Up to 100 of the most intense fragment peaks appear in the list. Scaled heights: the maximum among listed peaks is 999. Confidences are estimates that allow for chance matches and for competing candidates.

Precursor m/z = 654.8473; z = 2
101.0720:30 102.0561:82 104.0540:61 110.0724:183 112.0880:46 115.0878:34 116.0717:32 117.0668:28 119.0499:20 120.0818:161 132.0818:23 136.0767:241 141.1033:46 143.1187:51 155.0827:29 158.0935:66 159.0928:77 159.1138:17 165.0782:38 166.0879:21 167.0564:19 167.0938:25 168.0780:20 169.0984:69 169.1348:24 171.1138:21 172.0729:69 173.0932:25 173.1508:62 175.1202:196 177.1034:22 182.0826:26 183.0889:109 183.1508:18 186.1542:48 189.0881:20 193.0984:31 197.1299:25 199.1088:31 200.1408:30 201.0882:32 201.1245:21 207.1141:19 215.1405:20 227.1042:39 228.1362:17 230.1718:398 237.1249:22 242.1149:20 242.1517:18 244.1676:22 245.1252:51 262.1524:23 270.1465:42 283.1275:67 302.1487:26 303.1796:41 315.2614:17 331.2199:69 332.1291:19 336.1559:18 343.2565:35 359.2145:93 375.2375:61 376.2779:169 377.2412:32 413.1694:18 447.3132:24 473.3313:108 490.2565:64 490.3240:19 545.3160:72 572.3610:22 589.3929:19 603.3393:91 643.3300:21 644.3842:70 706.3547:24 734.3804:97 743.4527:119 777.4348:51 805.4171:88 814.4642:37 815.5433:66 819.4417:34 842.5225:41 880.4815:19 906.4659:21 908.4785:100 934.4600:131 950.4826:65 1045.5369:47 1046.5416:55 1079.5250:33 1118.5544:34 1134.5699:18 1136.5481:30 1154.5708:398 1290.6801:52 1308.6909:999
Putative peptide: [TMT6plex]-EMLMAELSR, high, 99%
Molecular formula: C52[13C]4H98N13[15N]O17S2
Calculated monoisotopic mass: 1307.6780 Da
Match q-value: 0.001
Source protein: Stress-induced protein (H16_A0952, Q0KD24)
Protein positions: 62-70
Explained peaks: 102.0561 is imm. E; 104.0540 is imm. M; 112.0880 is imm. R-NH3; 158.0935 is y1-NH3; 175.1202 is y1; 230.1718 is tag ion; 245.1252 is y2-NH3; 262.1524 is y2; 331.2199 is a1; 359.2145 is b1; 375.2375 is y3; 490.2565 is b2; 603.3393 is b3; 706.3547 is y6; 734.3804 is b4; 805.4171 is b5; 819.4417 is y7; 906.4659 is a6; 934.4600 is b6; 950.4826 is y8; 1134.5699 is b8; 1308.6909 is parent

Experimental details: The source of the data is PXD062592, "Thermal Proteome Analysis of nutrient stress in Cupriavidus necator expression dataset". The sample comes from Cupriavidus necator H16. Sample conditions: strain: H16; material: cells. The digesting enzyme was trypsin. The instrument in this experiment was Q Exactive. Fragments with a clear isotope pattern were recalculated as singly charged ions.